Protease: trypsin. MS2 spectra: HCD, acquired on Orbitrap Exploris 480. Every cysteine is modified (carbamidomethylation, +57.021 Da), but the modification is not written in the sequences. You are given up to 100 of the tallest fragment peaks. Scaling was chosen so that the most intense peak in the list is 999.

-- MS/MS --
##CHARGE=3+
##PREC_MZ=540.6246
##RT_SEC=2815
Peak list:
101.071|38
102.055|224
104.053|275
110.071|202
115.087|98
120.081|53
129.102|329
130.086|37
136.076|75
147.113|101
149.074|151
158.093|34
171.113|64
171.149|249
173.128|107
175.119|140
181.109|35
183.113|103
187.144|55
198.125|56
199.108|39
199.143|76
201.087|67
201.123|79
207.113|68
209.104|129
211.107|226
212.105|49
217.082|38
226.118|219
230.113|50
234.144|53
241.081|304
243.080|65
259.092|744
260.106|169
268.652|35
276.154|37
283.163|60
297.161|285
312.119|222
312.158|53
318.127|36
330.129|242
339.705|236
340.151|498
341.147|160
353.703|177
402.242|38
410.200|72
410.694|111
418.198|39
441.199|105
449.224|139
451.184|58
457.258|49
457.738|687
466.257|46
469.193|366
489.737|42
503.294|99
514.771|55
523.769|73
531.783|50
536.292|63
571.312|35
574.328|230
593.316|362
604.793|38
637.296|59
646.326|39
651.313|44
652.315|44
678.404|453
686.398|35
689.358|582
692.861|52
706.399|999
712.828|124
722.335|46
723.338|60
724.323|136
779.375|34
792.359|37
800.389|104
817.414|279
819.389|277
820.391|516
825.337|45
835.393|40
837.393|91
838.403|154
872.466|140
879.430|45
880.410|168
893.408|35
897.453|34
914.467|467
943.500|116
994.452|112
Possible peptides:
1. IREHGLPQDATNLR (0.99)
Mods: none
Elemental formula: C68H114N24O22
Mass error: -1.2 ppm
Bonds covered: 9 of 13
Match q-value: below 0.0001
Measured neutral mass: 1618.852 Da
Identified fragments: {"y1": 175.119, "y3": 402.242, "y4": 503.294, "y5": 574.328, "y6": 689.358, "y7": 817.414, "y8": 914.467, "y8^2": 457.738, "b4": 536.292, "b4^2": 268.652, "b5": 593.316, "b5^2": 297.161, "b6": 706.399, "b6^2": 353.703, "b8^2": 466.257, "b9^2": 523.769, "y1-NH3": 158.093, "y7-NH3": 800.389, "y8-NH3": 897.453, "y8-NH3^2": 449.224, "b8-H2O^2": 457.258, "b9-H2O^2": 514.771, "a6": 678.404, "int(PQD)": 341.147, "imm Q": 101.071, "imm E": 102.055, "imm H": 110.071}